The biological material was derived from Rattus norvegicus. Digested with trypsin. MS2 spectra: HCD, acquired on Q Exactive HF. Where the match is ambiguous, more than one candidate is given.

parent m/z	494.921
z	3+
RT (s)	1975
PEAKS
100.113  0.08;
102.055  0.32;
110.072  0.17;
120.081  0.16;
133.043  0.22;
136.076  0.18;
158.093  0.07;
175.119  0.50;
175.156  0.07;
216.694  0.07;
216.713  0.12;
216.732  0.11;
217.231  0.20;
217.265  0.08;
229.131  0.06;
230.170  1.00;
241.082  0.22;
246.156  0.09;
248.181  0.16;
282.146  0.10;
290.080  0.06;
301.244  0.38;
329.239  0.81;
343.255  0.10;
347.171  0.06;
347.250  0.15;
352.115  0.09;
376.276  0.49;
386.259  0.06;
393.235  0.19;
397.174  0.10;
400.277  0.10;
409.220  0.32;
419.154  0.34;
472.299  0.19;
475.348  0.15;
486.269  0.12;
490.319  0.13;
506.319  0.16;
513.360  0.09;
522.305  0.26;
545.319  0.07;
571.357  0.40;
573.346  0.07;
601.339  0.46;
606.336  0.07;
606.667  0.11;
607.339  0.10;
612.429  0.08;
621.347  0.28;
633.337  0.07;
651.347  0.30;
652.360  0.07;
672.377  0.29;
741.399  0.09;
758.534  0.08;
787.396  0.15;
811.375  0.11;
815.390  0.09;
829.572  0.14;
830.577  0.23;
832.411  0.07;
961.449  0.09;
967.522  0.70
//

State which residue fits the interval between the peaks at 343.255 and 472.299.
A residue mass of 129.043, that of glutamate (E), matches the observed gap of 129.044.

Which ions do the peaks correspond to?
y1 +R at 175.119, y2 +A at 246.156, y3 +Y at 409.220, y4 +I at 522.305, y5 +E at 651.347, y6 +C[+57.0215] at 811.375, b1 +[+229.1629]-I at 343.255, b2 +E at 472.299, b3 +E at 601.339, b4 +A at 672.377, b5 +C[+57.0215] at 832.411, b6 +E at 961.449, y1-NH3 at 158.093, y2-NH3 at 229.131, y5-H2O at 633.337, a3 at 573.346, imm. E at 102.055, imm. C(cam) at 133.043, imm. Y at 136.076, cleaved tag at 230.170

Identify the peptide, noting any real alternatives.
[+229.1629]-IEEAC[+57.0215]EIYAR [0.99]

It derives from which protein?
Alpha-soluble NSF attachment protein (Napa, P54921), residues 38 to 47.

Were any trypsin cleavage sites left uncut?
No missed cleavages.

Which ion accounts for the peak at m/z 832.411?
m/z 832.411 is b5: the first 5 residues (IEEAC), charge 1+.

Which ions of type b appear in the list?
b1, b2, b3, b4, b5 and b6.